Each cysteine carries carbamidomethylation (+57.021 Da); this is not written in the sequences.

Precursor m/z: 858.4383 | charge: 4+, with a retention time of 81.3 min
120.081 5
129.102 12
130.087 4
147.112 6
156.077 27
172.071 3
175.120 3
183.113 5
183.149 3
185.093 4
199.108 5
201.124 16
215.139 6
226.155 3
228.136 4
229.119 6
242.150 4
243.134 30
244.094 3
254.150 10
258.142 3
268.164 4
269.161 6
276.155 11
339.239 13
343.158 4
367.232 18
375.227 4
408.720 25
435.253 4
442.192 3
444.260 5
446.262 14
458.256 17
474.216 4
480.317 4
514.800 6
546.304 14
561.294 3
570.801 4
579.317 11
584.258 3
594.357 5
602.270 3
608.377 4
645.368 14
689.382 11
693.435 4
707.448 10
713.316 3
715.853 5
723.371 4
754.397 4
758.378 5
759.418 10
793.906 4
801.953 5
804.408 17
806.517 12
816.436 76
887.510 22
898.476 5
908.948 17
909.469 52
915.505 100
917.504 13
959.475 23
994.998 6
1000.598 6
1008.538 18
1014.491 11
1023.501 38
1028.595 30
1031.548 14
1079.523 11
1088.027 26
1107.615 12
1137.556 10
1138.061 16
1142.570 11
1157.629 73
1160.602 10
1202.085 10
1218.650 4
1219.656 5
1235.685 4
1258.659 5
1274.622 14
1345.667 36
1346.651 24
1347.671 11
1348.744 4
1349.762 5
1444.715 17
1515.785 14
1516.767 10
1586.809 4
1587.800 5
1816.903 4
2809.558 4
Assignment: RFEIVNGVIEVEGATTEAAVADQQVDKDAVEK
Confidence: 99%
PTMs: none | Chemical formula: C147H240N40O54 | Theoretical neutral mass: 3429.7264 Da | Mass error: -0.7 ppm | Intensity explained: 70% | Cleavages seen: 25 of 31 | Organism: Solanum lycopersicum | Residues the ladder does not order: R1-I4, T16-E17, D22-Q23, Q24-V25
Explained peaks: 147.112 (y1 +K), 276.155 (y2 +E), 375.227 (y3 +V), 446.262 (y4 +A), 561.294 (y5 +D), 689.382 (y6 +K), 804.408 (y7 +D), 1031.548 (y9 +QV), 1274.622 (y11 +DQ), 1345.667 (y12 +A), 1444.715 (y13 +V), 1515.785 (y14 +A), 758.378 (y14(2+)), 1586.809 (y15 +A), 793.906 (y15(2+)), 1816.903 (y17 +TE), 908.948 (y17(2+)), 959.475 (y18(2+) +T), 994.998 (y19(2+) +A), 1023.501 (y20(2+) +G), 1088.027 (y21(2+) +E), 1137.556 (y22(2+) +V), 1202.085 (y23(2+) +E), 546.304 (b4), 645.368 (b5 +V), 759.418 (b6 +N), 816.436 (b7 +G), 408.720 (b7(2+)), 915.505 (b8 +V), 458.256 (b8(2+)), 1028.595 (b9 +I), 514.800 (b9(2+)), 1157.629 (b10 +E), 579.317 (b10(2+)), 129.102 (y1-H2O), 130.087 (y1-NH3), 258.142 (y2-H2O), 1014.491 (y9-NH3), 1142.570 (y10-NH3), 1079.523 (y21-NH3(2+)), 898.476 (b8-NH3), 570.801 (b10-NH3(2+)), 887.510 (a8), 1000.598 (a9), 172.071 (int. NG), 201.124 (int. EV-CO), 215.139 (int. EI-CO), 228.136 (int. QV), 229.119 (int. EV), 242.150 (int. AAV), 243.134 (int. EI), 244.094 (int. DQ), 120.081 (imm(F)), 1138.061 (y22(2+)+i), 1587.800 (y15+i)

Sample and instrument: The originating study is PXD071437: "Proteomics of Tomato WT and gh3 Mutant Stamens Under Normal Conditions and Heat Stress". The material is from Solanum lycopersicum. The sample: strain: Micro-Tom; material: stamens from 10 mm floral buds. The proteins underwent trypsin digestion. MS/MS acquired on Q Exactive.